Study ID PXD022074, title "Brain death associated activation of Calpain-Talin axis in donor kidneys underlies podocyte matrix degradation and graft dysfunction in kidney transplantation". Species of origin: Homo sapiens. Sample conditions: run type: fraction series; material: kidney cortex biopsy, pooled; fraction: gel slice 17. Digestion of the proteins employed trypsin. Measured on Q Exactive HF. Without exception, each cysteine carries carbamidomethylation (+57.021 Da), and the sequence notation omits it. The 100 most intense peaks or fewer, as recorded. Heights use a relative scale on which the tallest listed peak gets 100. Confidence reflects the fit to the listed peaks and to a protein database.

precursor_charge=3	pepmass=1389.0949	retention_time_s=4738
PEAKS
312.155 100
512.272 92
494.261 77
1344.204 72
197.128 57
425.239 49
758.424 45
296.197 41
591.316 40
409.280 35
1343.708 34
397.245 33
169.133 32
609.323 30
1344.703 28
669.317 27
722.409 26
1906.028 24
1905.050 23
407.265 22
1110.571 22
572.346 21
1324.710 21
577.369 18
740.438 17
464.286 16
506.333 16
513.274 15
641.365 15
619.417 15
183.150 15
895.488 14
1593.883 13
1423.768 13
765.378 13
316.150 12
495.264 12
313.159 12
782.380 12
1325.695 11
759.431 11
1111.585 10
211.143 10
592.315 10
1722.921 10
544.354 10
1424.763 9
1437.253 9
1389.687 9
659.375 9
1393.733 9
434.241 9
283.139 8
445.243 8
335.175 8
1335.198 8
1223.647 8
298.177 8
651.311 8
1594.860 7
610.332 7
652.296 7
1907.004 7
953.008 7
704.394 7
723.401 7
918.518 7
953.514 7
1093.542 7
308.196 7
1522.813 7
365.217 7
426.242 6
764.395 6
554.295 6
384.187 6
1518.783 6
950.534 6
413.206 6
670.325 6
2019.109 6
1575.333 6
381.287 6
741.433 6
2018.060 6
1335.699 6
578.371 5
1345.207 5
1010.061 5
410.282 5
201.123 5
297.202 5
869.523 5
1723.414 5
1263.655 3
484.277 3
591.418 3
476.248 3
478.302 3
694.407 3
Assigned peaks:
335.175,y3
434.241,y4
758.424,y7
895.488,y8
1110.571,y10
1223.647,y11
1324.710,y12
1423.768,y13
1522.813,y14
1593.883,y15
1905.050,y18
953.008,y18²⁺
1343.708,y26²⁺
197.128,b2
312.155,b3
425.239,b4
512.272,b5
609.323,b6
722.409,b7
918.518,b9
1093.542,y10-NH3
1335.198,y26-NH3²⁺
494.261,b5-H2O
591.316,b6-H2O
704.394,b7-H2O
169.133,a2
397.245,a4
484.277,a5
183.150,int(PI-CO)
201.123,int(LS)
211.143,int(PI)
283.139,int(PAN)
296.197,int(PVV)
298.177,int(LSP)
308.196,int(PIP)
316.150,int(DLS)
384.187,int(PANT)
407.265,int(PIPV)
409.280,int(IPVV)
413.206,int(DLSP)
506.333,int(PIPVV)
554.295,int(PANTGL)
572.346,int(PVVLY)
619.417,int(PIPVVL)
659.375,int(PVVLYS)
297.202,int(PVV) isotope
313.159,b3 isotope
410.282,int(IPVV) isotope
426.242,b4 isotope
495.264,b5-H2O isotope
513.274,b5 isotope
592.315,b6-H2O isotope
610.332,b6 isotope
759.431,y7 isotope
953.514,y18²⁺ isotope
1335.699,y26-NH3²⁺ isotope
1344.204,y26²⁺ isotope
1344.703,y26²⁺ 2nd isotope
1345.207,y26²⁺ 3rd isotope
1424.763,y13 isotope
Best match: [Delta:H(2)C(2)]-VADLSPIPVVLYSVPANTGLDLPVDAVVTLSQHPNIVGMK, probable, 90%
Mods: an acetaldehyde adduct on the N-terminus
Intensity explained: 78%
Bonds covered: 19 of 39
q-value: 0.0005
Source protein: 4-hydroxy-2-oxoglutarate aldolase, mitochondrial (HOGA1, Q86XE5)
Stretches of unproven order: V1-A2, P8-V9, V10-V14, P15-L22, P23-D25, S31-Q32, P34-I36, G38-K40